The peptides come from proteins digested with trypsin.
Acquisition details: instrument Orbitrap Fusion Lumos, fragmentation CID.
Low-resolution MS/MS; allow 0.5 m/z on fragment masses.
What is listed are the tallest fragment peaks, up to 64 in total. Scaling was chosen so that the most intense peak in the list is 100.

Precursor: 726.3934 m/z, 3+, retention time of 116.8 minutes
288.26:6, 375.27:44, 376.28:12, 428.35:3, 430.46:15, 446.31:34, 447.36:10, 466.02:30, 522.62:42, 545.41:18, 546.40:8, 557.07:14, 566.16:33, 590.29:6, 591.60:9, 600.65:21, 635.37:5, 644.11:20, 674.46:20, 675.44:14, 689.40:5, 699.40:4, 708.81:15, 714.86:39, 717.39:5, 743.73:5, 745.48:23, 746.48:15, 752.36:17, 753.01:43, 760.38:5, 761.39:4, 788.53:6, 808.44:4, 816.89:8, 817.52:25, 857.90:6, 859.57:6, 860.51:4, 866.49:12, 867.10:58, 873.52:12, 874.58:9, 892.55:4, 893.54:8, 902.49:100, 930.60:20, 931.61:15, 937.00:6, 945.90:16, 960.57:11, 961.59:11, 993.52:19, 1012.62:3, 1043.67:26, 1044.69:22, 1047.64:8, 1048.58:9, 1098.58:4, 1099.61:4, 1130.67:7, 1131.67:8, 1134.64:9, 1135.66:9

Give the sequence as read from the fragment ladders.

The precursor has m/z 726.3934 and charge 3+, which gives a neutral mass of 2176.158 Da.

y ladder from the C-terminus, baseline water + proton = 19.018:
y2 288.26: +269.24 = a gap that fits L/I + R (order open)
y3 375.27: +87.01 = S
y4 446.31: +71.04 = A
y5 545.41: +99.10 = V
y6 674.46: +129.05 = E
y7 745.48: +71.02 = A
y8 873.52: +128.04 = Q
y9 960.57: +87.05 = S
y10 1047.64: +87.07 = S
y11 1134.64: +87.00 = S
Difference between MH+ and the last y ion: 1042.53 = a stretch that the mass alone does not identify

b series (read from the N-terminus; start 1.007, a proton):
b ion 788.53: +787.52 = a stretch that the mass alone does not identify
b ion 859.57: +71.04 = A
b ion 930.60: +71.03 = A
b ion 1043.67: +113.07 = L/I
b ion 1130.67: +87.00 = S

Result: [gap 787.52]AALSSSQAEVAS[gap 269.24], incomplete where a mass is shown. Any L could be I.

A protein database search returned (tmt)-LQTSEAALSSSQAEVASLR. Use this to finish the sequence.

(tmt)-LQTSE weighs 787.428, for the gap of 787.52.
LR weighs 269.185, for the gap of 269.24.
Whole peptide: calculated 2176.154 Da, measured 2176.158.

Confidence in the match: confident
Peak identities: 288.26 [y2], 375.27 [y3], 376.28 [y3 M+1], 428.35 [y4-H2O], 430.46 [b6^2], 446.31 [y4], 447.36 [y4 M+1], 466.02 [b7^2], 545.41 [y5], 546.40 [y5 M+1], 557.07 [b9-H2O^2], 566.16 [b9^2], 644.11 [b11-H2O^2], 674.46 [y6], 745.48 [y7], 752.36 [b13^2], 788.53 [b5], 816.89 [b14^2], 859.57 [b6], 860.51 [b6 M+1], 866.49 [b15^2], 873.52 [y8], 930.60 [b7], 931.61 [b7 M+1], 945.90 [b17^2], 960.57 [y9], 1043.67 [b8], 1044.69 [b8 M+1], 1047.64 [y10], 1130.67 [b9], 1134.64 [y11]